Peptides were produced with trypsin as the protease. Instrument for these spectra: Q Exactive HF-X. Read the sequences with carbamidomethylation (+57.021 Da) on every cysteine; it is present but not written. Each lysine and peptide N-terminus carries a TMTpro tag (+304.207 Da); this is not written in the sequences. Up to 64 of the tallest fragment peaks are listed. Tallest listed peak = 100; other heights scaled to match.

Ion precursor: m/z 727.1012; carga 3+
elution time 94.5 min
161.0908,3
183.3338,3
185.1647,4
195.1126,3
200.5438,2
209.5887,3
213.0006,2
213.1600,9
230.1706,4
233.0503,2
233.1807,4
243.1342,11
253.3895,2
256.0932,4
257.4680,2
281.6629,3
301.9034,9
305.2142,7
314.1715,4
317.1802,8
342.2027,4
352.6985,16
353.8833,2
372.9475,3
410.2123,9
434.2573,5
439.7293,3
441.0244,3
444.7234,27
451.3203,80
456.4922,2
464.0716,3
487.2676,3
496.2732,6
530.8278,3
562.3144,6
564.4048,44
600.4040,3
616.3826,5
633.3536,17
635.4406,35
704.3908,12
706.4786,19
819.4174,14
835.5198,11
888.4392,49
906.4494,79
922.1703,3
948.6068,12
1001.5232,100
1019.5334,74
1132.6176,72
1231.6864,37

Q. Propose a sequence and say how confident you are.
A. {"EQAADSILVLEAALK": "near certain"}

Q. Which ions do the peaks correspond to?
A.
  1001.5232 b7-H2O
  451.3203 y1
  906.4494 b6
  1019.5334 b7
  1132.6176 b8
  888.4392 b6-H2O
  564.4048 y2
  1231.6864 b9
  635.4406 y3
  706.4786 y4
  633.3536 b3
  819.4174 b5
  948.6068 y6
  704.3908 b4
  835.5198 y5
  243.1342 internal LE
  213.1600 internal LV
  305.2142 whole tag
  562.3144 b2
  434.2573 b1
  185.1647 internal LV-CO
  342.2027 internal VLE
  314.1715 internal LEA

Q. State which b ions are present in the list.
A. b1, b2, b3, b4, b5, b6, b7, b8 and b9.

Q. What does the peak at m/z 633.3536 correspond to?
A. The peak at m/z 633.3536 is the ion b3, which here means the first 3 residues (EQA), charge 1+.